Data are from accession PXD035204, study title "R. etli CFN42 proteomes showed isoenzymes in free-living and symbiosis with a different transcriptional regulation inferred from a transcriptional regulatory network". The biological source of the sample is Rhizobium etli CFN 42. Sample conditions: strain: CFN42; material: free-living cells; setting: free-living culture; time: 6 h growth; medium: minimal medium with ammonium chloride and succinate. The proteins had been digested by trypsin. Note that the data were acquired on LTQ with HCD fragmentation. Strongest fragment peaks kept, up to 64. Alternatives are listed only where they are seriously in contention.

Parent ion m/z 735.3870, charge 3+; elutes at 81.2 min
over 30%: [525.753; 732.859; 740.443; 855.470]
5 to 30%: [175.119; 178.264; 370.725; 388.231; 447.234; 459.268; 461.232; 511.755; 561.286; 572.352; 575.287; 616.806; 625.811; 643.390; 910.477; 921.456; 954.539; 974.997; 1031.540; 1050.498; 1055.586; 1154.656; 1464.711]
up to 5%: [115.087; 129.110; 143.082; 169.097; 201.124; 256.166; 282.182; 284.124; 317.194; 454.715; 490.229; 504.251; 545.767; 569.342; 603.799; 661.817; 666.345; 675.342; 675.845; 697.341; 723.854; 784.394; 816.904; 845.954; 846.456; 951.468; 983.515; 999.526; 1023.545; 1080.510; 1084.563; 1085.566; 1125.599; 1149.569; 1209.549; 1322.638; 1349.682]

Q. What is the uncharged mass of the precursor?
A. 2203.139 Da; that is (m/z − 1.00728) times 3.

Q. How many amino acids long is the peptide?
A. The peptide is 21 residues long.

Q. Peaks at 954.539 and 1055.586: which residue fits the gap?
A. The residue matching the gap of 101.047 is threonine (T), residue mass 101.048.

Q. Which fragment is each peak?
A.
115.087 → a(2)
143.082 → b(2)
169.097 → int. PA
175.119 → y(1)
201.124 → int. VT
256.166 → b(3)
282.182 → int. PAI
284.124 → int. DPA
317.194 → y(3)
370.725 → y(8)²⁺
388.231 → y(4)
459.268 → y(5)
461.232 → b(8)²⁺
525.753 → b(9)²⁺
572.352 → y(6)
575.287 → b(10)²⁺
616.806 → b(11)-H2O²⁺
625.811 → b(11)²⁺
643.390 → y(7)
666.345 → b(12)-H2O²⁺
675.342 → b(12)²⁺
675.845 → b(12)²⁺ 13C
723.854 → b(13)-H2O²⁺
732.859 → b(13)²⁺
740.443 → y(8)
784.394 → b(7)
816.904 → b(15)²⁺
845.954 → y(16)²⁺
846.456 → y(16)²⁺ 13C
855.470 → y(9)
910.477 → y(17)²⁺
921.456 → b(8)
954.539 → y(10)
974.997 → y(18)²⁺
1031.540 → y(19)²⁺
1050.498 → b(9)
1055.586 → y(11)
1149.569 → b(10)
1154.656 → y(12)
1349.682 → b(12)
1464.711 → b(13)

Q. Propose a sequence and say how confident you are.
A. AALEENRHEVTVDPAIAAAAR
Confidence in the match: 0.99

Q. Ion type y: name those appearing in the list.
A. y1, y3, y4, y5, y6, y7, y8, y9, y10, y11, y12, y16, y17, y18 and y19.

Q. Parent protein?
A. Quinolinate synthase (nadA, Q2JZX8), residues 294 to 314.